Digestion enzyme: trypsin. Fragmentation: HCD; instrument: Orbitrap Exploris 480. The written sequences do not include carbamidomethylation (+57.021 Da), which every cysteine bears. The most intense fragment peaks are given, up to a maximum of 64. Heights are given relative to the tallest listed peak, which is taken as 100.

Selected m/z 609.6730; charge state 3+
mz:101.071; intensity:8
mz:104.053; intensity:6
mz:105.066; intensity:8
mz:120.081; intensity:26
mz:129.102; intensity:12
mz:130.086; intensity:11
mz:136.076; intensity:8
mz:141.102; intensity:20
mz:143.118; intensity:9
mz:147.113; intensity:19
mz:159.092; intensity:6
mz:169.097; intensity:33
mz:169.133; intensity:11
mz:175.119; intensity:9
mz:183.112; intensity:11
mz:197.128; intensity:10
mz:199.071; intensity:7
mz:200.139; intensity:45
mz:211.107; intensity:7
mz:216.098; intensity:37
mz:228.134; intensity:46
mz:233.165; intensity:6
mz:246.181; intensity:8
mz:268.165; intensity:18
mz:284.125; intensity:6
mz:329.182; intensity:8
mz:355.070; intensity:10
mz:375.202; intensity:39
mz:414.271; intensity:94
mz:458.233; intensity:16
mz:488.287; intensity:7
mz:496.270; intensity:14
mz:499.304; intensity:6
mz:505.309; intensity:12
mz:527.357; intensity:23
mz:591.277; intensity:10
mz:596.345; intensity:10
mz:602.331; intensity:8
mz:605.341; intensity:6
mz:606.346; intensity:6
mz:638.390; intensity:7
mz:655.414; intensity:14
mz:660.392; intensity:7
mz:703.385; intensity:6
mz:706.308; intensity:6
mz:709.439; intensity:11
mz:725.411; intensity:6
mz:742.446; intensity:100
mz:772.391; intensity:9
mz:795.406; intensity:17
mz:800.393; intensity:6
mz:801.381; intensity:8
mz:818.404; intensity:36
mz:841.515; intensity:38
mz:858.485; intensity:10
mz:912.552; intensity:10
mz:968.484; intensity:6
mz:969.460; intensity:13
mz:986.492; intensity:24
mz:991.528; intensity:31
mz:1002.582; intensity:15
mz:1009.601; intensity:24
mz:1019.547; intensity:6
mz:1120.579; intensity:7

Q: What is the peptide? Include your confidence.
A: INFLNTDPAVSQIPAVK [99%]

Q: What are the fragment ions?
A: y1 147.113, y2 246.181, y4 414.271, y5 527.357, y6 655.414, y7 742.446, y8 841.515, y9 912.552, y10 1009.601, y10^2 505.309, b2 228.134, b3 375.202, b4 488.287, b5 602.331, b7 818.404, b9 986.492, y1-H2O 129.102, y1-NH3 130.086, y6-NH3 638.390, b2-NH3 211.107, b7-H2O 800.393, b7-NH3 801.381, b9-H2O 968.484, b9-NH3 969.460, a2 200.139, int. PA-CO 141.102, int. PA 169.097, int. NT 216.098, int. PAV 268.165, int. DPA 284.125, int. LNT 329.182, int. PAVSQI 596.345, immonium Q 101.071, immonium F 120.081

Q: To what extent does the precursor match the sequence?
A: The calculated m/z is 609.6719, so the error is +1.8 ppm.

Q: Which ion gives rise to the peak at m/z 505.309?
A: The peak at m/z 505.309 is the ion y10^2, which here means the last 10 residues (PAVSQIPAVK), charge 2+.